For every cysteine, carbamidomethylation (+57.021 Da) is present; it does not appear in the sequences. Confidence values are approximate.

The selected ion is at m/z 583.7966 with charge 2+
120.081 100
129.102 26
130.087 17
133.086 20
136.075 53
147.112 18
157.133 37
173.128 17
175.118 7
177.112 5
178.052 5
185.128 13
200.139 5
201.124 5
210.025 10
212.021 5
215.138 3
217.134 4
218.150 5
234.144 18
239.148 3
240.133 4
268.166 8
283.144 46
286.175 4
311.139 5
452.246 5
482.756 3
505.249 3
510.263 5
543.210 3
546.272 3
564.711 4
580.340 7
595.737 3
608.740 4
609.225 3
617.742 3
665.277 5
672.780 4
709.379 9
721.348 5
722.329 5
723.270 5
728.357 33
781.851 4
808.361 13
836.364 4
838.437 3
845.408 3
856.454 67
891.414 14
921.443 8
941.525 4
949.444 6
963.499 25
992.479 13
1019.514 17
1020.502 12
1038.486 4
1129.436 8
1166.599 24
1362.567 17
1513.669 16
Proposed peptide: FYFENLLAK and a sodium ion in place of a proton (+21.982 Da), position not fixed by the fragments
Assignment confidence: 0.90
Protein: Calcium/calmodulin-dependent protein kinase type II subunit beta (Camk2b, P28652) | Measured neutral mass: 1165.579 Da
Labelled peaks:
147.112: y1 +K
218.150: y2 +A
709.379: y6
856.454: y7 +F
1019.514: y8 +Y
510.263: y8 2+
311.139: b2 +FY
609.225: b4 +FE(na)
723.270: b5 +N
836.364: b6 +L
949.444: b7 +L
129.102: y1-H2O
130.087: y1-NH3
200.139: y2-H2O
201.124: y2-NH3
838.437: y7-H2O
283.144: a2
808.361: a6
921.443: a7
157.133: internal LA-CO
185.128: internal LA
120.081: imm F
136.075: imm Y

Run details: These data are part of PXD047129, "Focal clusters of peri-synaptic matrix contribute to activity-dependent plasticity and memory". Origin (species): Mus musculus. CS56 immunoprecipitates from synaptosomes and light membranes run on SDS gel, bands excised, reduced, alkylated, in-gel trypsin digested, ZipTip C18 cleanup; nanoAcquity BEH C18 nano-LC, Q Exactive HF, positive DDA top 20, HCD. Protease for the digest: trypsin. These spectra were measured on Q Exactive HF.